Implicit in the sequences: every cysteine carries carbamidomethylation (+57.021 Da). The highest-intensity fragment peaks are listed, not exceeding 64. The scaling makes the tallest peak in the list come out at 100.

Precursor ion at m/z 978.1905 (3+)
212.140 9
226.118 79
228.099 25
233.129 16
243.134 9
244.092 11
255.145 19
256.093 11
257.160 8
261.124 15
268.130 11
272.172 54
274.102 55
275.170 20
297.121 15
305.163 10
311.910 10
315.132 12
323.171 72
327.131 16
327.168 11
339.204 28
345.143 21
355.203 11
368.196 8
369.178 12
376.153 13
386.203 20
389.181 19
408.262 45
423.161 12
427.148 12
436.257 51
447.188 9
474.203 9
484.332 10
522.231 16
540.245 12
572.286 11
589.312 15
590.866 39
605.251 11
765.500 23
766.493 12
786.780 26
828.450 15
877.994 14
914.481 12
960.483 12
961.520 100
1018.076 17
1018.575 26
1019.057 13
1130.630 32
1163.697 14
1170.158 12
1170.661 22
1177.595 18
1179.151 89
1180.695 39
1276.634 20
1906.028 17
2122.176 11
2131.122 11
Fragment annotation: 961.52 y19++, 1179.15 y23++, 323.17 internal PPQ, 274.10 internal DAS, 272.17 y2, 436.26 internal PPQL, 1180.70 y11, 590.87 y11++, 1130.63 y22++, 339.20 internal PQL, 1018.58 y20++ isotope, 765.50 y7, 1170.66 y23-H2O++ isotope, 255.15 y2-NH3, 1018.08 y20++, 1163.70 y11-NH3, 315.13 b4-H2O, 1170.16 y23-H2O++, 256.09 internal DAS-H2O, 484.33 y4
Best candidate: GSSTGSVPPQLPAVSSANDASTRPALLVPR [probable, 90%]
Modifications: none
Molecular formula: C125H210N38O43
Explained intensity: 51%
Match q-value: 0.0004
Species: Chlamydomonas reinhardtii

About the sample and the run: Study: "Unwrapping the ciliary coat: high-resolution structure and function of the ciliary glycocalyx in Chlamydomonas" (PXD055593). Derived from Chlamydomonas reinhardtii. Sample conditions: strain: M32; genotype: wild type; material: isolated cilia. Cleaved with trypsin. Instrument: Q Exactive HF, HCD.